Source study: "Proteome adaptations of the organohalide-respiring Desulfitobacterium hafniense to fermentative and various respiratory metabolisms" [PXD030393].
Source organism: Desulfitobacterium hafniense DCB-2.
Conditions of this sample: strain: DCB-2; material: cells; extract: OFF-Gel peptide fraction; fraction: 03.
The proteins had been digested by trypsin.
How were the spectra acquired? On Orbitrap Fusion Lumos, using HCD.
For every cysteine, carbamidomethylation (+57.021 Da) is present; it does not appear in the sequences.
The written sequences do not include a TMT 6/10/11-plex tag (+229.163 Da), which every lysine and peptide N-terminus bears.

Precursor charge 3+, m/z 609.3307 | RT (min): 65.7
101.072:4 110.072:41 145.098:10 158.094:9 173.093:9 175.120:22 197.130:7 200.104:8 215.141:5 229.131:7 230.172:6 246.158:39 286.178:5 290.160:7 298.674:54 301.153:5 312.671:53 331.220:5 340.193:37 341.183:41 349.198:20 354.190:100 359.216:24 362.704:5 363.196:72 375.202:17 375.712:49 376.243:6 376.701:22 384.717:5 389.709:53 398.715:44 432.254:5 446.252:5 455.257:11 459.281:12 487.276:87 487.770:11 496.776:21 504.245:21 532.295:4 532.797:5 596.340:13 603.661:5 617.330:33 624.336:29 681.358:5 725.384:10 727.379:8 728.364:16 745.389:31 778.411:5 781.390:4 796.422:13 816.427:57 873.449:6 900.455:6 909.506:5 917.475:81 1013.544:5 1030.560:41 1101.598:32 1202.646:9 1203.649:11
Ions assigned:
ion	m/z
immonium Q	101.072
immonium H	110.072
TA-CO internal	145.098
y1-NH3	158.094
TA internal	173.093
y1	175.120
LT-H2O internal	197.130
AQ internal	200.104
LT internal	215.141
y2-NH3	229.131
cleaved tag	230.172
y2	246.158
TAL internal	286.178
TAQ internal	301.153
b3^2	312.671
a1	331.220
b4-H2O^2	354.190
b1	359.216
b4^2	363.196
y3	375.202
b5-H2O^2	389.709
b5^2	398.715
b6-H2O^2	446.252
b6^2	455.257
a2	459.281
b2	487.276
b7-H2O^2	496.776
y4	504.245
b8-H2O^2	532.295
b8-H2O^2 13C	532.797
a3	596.340
y5	617.330
b3	624.336
b4	725.384
y6-H2O	727.379
y6-NH3	728.364
y6	745.389
b5-H2O	778.411
b5	796.422
y7	816.427
y8-NH3	900.455
b6	909.506
y8	917.475
y9	1030.560
y10	1101.598
y11	1202.646
y11 13C	1203.649
First choice: EQHTALTAQLEEAR [99%]
Formula: C74[13C]4H129N22[15N]O27
Theoretical neutral mass: 1824.9533 Da
Matched intensity: 79%
Backbone bonds with an ion: 13 of 13
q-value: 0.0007
From protein: DUF881 domain-containing protein (Dhaf_0148, B8FZD3)
Taxon: Desulfitobacterium hafniense